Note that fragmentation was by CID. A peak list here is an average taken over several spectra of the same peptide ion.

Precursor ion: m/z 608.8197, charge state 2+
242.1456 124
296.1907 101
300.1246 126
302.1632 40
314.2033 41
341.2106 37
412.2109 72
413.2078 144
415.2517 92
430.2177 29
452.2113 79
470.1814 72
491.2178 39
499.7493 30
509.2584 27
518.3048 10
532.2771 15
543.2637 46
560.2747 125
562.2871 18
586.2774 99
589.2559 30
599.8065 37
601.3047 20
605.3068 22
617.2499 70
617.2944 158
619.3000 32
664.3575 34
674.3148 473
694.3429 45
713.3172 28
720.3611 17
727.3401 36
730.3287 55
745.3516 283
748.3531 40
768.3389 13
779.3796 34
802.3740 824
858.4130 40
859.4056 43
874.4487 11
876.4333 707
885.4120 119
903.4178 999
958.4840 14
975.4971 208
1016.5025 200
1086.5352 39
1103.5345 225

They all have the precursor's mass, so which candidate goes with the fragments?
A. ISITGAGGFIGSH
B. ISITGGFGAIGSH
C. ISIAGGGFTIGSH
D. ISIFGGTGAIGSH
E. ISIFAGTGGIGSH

ISITGAGGFIGSH, option A. The b and y ions that match come to 13 for A, 10 for B, 7 for C, 8 for D and 7 for E.

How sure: very high, 99%
What each peak is: b3-H2O = 296.1907, y3 = 300.1246, internal-SIT = 302.1632, b3 = 314.2033, y4 = 413.2078, b4 = 415.2517, y10(2+) = 452.2113, y11-H2O(2+) = 499.7493, y12-H2O(2+) = 543.2637, y5 = 560.2747, parent-H2O(2+) = 599.8065, y6 = 617.2944, y7 = 674.3148, y8-H2O = 727.3401, y8 = 745.3516, y9 = 802.3740, y10-H2O = 885.4120, y10 = 903.4178, y11 = 1016.5025, y12 = 1103.5345